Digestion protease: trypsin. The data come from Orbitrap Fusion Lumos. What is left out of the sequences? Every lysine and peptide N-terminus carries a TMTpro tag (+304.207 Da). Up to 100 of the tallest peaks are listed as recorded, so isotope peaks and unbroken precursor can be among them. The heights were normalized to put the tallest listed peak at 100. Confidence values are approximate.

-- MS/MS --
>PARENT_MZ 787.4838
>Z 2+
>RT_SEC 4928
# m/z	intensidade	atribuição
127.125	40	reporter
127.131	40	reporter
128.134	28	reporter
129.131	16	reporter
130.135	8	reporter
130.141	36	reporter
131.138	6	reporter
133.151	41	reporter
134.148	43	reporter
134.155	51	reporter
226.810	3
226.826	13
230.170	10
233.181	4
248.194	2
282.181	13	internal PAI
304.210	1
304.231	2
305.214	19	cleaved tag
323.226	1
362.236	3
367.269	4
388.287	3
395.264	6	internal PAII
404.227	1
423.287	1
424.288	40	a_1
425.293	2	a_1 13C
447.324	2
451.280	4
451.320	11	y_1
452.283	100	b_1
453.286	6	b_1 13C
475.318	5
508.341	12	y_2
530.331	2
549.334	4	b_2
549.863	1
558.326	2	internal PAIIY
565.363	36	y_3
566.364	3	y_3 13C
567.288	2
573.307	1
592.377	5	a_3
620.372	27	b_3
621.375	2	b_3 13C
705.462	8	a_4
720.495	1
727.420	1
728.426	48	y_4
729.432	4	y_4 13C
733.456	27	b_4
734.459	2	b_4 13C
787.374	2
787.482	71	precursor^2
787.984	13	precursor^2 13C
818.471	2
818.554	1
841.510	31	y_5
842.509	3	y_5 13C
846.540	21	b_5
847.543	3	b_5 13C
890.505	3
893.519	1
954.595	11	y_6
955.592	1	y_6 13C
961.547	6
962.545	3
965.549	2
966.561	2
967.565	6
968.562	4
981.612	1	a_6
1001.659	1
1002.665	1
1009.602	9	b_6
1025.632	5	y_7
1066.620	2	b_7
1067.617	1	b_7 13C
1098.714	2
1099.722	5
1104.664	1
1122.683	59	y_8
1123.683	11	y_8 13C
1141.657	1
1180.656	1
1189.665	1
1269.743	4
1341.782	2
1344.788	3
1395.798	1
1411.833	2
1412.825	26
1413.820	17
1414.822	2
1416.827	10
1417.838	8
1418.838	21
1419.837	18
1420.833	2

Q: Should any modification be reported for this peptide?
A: No modifications to list.

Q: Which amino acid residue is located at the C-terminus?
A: Lysine, written K.

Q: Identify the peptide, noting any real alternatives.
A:
1. FPAIIYGGK 99%

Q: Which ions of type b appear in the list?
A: b1, b2, b3, b4, b5, b6 and b7.

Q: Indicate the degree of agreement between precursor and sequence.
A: theoretical_mz=787.4835; error=+0.4 ppm.

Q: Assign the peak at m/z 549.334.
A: m/z 549.334 is identified as b_2, representing the first 2 residues (FP), charge 1+.

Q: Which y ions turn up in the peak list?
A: y1, y2, y3, y4, y5, y6, y7 and y8.